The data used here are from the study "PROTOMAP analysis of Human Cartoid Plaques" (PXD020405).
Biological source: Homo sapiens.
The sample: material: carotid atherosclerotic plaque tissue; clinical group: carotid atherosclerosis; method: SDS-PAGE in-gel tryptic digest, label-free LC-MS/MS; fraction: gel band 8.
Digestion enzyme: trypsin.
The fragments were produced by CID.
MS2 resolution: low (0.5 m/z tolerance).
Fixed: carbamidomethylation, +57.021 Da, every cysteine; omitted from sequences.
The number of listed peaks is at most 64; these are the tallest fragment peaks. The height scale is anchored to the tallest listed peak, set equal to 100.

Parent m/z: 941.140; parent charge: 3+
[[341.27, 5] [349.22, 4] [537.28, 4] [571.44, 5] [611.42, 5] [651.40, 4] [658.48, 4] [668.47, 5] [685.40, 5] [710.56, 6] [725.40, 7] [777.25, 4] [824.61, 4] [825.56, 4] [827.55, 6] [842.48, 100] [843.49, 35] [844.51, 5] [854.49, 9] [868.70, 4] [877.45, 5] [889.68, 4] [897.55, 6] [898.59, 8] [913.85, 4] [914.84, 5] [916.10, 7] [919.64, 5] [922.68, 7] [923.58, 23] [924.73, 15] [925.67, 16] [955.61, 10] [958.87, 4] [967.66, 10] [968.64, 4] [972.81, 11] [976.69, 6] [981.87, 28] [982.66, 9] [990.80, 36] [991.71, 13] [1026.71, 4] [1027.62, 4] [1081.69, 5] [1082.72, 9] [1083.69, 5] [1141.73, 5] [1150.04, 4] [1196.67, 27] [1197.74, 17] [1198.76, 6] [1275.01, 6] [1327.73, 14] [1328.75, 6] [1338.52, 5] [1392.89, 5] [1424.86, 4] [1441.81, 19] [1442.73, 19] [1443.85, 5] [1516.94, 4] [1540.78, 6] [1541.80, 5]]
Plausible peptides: {"EHGSLPQQTTLLDLM(ox)DALPSSGPAAQK": "probable"}
Modifications: oxidation on M15; Explained intensity: 40%; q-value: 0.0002; Protein: Epsin-2 (EPN2, O95208); Species: Homo sapiens; Order not fixed by the main ion series: E1-Q8, T10-M15, P19-S20, S21-K27
Interpreted peaks: 658.48: y7, 842.48: y9, 955.61: y10, 1026.71: y11, 1141.73: y12, 922.68: y18(2+), 972.81: y19(2+), 877.45: b8, 898.59: b16(2+), 990.80: b18(2+), 1082.72: b20(2+), 981.87: b18-H2O(2+) or b18-NH3(2+), 843.49: y9+i